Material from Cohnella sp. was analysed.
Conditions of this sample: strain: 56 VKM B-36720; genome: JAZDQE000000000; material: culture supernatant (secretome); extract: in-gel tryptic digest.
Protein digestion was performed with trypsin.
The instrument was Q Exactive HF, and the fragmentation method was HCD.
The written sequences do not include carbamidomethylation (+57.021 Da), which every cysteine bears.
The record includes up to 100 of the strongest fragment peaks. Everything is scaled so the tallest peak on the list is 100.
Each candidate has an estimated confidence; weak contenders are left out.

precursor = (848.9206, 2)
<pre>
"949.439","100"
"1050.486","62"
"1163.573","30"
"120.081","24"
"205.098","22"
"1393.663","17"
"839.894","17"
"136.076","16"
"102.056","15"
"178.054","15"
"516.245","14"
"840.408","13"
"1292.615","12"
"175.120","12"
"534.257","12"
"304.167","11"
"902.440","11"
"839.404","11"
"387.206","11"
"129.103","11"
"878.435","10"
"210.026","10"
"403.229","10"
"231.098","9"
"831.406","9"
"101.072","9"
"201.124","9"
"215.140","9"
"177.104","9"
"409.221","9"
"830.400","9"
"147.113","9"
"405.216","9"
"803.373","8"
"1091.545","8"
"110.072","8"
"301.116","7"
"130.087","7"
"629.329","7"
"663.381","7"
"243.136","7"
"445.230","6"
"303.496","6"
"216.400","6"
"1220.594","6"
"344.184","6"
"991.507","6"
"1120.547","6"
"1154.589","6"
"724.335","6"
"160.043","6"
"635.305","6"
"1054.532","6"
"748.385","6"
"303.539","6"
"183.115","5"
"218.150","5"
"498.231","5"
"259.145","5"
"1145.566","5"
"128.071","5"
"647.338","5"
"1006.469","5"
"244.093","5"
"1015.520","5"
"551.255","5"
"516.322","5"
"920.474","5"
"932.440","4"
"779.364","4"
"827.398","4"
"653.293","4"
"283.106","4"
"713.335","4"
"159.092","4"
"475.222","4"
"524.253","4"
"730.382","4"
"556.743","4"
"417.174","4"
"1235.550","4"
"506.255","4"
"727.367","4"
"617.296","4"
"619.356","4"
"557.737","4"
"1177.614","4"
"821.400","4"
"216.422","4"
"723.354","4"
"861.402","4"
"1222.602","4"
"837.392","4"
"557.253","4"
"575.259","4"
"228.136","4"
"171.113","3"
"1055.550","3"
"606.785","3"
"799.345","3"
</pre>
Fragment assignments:
101.072 → imm(Q)
102.056 → imm(E)
120.081 → imm(F)
175.120 → y1
177.104 → a2
183.115 → int VT-H2O
201.124 → int VT
205.098 → b2
215.140 → int IT
231.098 → int TE
243.136 → int EI
304.167 → b3
344.184 → int TEI
387.206 → b4-H2O
405.216 → b4
409.221 → y3
445.230 → int TEIT
475.222 → y8++
516.245 → b5-H2O
524.253 → y4
534.257 → b5
629.329 → b6-H2O
647.338 → b6
653.293 → y5
724.335 → y6
730.382 → b7-H2O
748.385 → b7
840.408 → prec-NH3++
949.439 → y8
1050.486 → y9
1145.566 → y10-H2O
1163.573 → y10
1292.615 → y11
1393.663 → y12
Candidates:
- GFVTEITPQAEDFSR, 99%
Chemical formula: C75H113N19O26; Calculated monoisotopic mass: 1695.8104 Da; Precursor mass error: +9.6 ppm; Explained intensity: 55%; Backbone bonds with an ion: 11 of 14; Protein match: Proline--tRNA ligase (proS, A0ABT6TK04); Neutral mass: 1695.827 Da